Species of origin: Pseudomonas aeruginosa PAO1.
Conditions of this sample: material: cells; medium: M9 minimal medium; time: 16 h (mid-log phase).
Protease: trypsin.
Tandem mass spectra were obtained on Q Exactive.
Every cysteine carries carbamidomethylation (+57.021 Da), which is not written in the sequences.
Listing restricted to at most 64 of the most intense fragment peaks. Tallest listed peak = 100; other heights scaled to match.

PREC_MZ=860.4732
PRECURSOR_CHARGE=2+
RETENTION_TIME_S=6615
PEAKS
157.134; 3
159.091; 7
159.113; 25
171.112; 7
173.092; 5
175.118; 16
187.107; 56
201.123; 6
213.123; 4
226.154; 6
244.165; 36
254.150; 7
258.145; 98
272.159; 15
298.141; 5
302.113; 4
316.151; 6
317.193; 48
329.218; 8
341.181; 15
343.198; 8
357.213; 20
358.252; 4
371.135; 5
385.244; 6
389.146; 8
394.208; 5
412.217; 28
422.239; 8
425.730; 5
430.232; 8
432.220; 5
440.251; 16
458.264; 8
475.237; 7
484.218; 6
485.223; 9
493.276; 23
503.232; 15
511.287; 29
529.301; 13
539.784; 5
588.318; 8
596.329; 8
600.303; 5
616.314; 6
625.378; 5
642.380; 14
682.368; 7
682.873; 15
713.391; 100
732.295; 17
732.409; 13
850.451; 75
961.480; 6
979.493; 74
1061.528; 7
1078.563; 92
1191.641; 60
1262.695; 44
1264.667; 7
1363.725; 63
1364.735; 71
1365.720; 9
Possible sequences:
- SVAVTAIVEHPALDAAR | secure
Modifications: none | Chemical formula: C75H126N22O24 | Calculated monoisotopic mass: 1718.9315 Da | Mass error: +0.2 ppm | Cleavages seen: 13 of 16 | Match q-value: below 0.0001 | Protein match: ABC transporter substrate-binding protein (PA3836, Q9HXG8) | Protein positions: 32-48 | Protein's organism: Pseudomonas aeruginosa | Measured neutral mass: 1718.932 Da | Order not fixed by the main ion series: S1-V2, P11-A12
Fragment assignments: 159.113: a2, 171.112: int VA, 173.092: int TA, 175.118: y1, 187.107: b2, 201.123: int VT, 254.150: int AVT-H2O, 258.145: b3, 272.159: int AVT, 317.193: y3, 329.218: a4, 343.198: int AVTA, 357.213: b4, 385.244: int VTAI, 425.730: y8(2+), 432.220: y4, 440.251: b5-H2O, 458.264: b5, 511.287: b6-H2O, 529.301: b6, 539.784: y10(2+), 588.318: b12(2+), 596.329: y11(2+), 642.380: b7, 682.368: y13(2+), 713.391: y7, 850.451: y8, 961.480: y9-H2O, 979.493: y9, 1061.528: y10-NH3, 1078.563: y10, 1191.641: y11, 1262.695: y12, 1363.725: y13, 1364.735: y13 isotope